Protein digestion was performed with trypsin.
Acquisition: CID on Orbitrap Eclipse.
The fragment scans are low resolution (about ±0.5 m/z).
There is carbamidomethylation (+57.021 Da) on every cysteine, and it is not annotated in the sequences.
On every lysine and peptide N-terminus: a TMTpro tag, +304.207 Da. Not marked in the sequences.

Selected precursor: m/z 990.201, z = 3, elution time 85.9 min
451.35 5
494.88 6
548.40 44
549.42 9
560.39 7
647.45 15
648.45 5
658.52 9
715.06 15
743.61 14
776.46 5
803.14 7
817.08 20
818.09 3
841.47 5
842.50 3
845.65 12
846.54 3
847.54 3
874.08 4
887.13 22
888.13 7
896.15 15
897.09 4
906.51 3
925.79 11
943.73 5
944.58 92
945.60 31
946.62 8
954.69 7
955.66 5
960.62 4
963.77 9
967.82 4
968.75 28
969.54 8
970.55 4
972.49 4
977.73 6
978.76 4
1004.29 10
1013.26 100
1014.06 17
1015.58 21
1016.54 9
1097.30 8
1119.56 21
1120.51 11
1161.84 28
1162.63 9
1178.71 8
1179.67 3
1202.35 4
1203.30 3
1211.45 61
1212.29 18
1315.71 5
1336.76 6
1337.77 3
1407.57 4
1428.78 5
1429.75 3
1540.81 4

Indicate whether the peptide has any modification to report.
No reportable modification.

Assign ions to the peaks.
451.35 (y1 +K), 548.40 (y2 +P), 647.45 (y3 +V), 776.46 (y4 +E), 944.58 (y6 +PA), 1015.58 (y7 +A), 1178.71 (y8 +Y), 1336.76 (y10 +GT), 1540.81 (y12 +GF), 925.79 (y15^2 +PVL), 841.47 (b5), 494.88 (b6^2 +F), 1119.56 (b7 +M), 560.39 (b7^2), 1315.71 (b9 +PV), 658.52 (b9^2), 1428.78 (b10 +L), 715.06 (b10^2), 743.61 (b11^2 +G), 817.08 (b12^2 +F), 845.65 (b13^2 +G), 896.15 (b14^2 +T), 977.73 (b15^2 +Y), 1013.26 (b16^2 +A), 1097.30 (b18^2 +PA), 1211.45 (b20^2 +EV), 887.13 (b14-18^2), 968.75 (b15-18^2), 1004.29 (b16-18^2), 1161.84 (y19^2 or b19^2), 549.42 (y2 M+1), 648.45 (y3 M+1), 842.50 (b5 M+1), 945.60 (y6 M+1), 1016.54 (y7 M+1), 1120.51 (b7 M+1), 1179.67 (y8 M+1), 1337.77 (y10 M+1), 1429.75 (b10 M+1)

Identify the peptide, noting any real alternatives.
LNDGHFMPVLGFGTYAPAEVPK (prob. 0.99)

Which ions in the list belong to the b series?
b5, b6, b7, b9, b10, b11, b12, b13, b14, b15, b16, b18 and b20.